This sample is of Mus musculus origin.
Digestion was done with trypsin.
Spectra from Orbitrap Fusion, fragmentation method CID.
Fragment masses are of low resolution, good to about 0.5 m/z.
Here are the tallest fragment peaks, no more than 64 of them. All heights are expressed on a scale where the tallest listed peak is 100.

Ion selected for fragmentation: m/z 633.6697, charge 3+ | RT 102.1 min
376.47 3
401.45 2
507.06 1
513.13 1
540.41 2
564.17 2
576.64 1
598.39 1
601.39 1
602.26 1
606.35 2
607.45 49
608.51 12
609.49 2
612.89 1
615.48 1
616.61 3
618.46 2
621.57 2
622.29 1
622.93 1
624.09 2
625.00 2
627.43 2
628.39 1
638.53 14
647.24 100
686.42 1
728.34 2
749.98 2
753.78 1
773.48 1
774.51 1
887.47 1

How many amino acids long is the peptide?
Number of residues: 15.

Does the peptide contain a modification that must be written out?
Yes, this peptide has a TMT 6/10/11-plex tag on the N-terminus.

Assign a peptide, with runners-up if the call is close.
(tmt)-YVDPGNHNSGIDLLR
Match confidence: 99%

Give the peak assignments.
mz,ion
401.45,y3
607.45,b3 or b9++
647.24,y12++

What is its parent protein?
Claudin domain-containing protein 1 (Cldnd1, Q9CQX5), residues 119 to 133.

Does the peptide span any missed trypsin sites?
None were missed.